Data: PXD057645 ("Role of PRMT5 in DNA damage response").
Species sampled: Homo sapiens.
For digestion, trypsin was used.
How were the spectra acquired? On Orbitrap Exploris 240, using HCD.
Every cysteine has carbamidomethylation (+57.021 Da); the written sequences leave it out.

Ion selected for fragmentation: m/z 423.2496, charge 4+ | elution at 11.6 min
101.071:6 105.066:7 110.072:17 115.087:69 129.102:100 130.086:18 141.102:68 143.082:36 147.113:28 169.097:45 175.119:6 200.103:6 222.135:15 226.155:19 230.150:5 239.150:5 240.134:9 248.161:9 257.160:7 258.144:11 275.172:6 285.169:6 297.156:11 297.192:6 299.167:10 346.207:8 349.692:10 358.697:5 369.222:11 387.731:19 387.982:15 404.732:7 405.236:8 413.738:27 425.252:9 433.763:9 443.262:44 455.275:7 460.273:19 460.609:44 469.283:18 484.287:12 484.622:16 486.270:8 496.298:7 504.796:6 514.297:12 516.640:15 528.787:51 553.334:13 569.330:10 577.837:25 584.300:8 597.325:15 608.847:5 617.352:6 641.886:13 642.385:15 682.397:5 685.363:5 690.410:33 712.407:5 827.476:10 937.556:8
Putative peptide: AAPAPKAQKGQKAPAQK, confident, 99%
Theoretical neutral mass: 1688.9686 Da | Explained intensity: 57% | Cleavages seen: 12 of 16 | From protein: Large ribosomal subunit protein eL14 (RPL14, P50914) | Protein positions: 188-204 | Taxon: Homo sapiens | Observed mass: 1688.969 Da
Ion assignments:
ion	m/z
imm. Q	101.071
a2+	115.087
y1-H2O+	129.102
y1-NH3+	130.086
b2+	143.082
y1+	147.113
y4++	222.135
b3+	240.134
y2-H2O+	257.160
y2-NH3+	258.144
y2+	275.172
internal-PAQ	297.156
internal-APK	297.192
y3+	346.207
y15++++	387.731
y15++++ isotope	387.982
y4-H2O+	425.252
y4+	443.262
y13+++	460.609
y14+++	484.287
y14+++ isotope	484.622
y5+	514.297
y15+++	516.640
y11-NH3++	569.330
y11++	577.837
y12++	641.886
y6+	642.385
y13++	690.410
y8+	827.476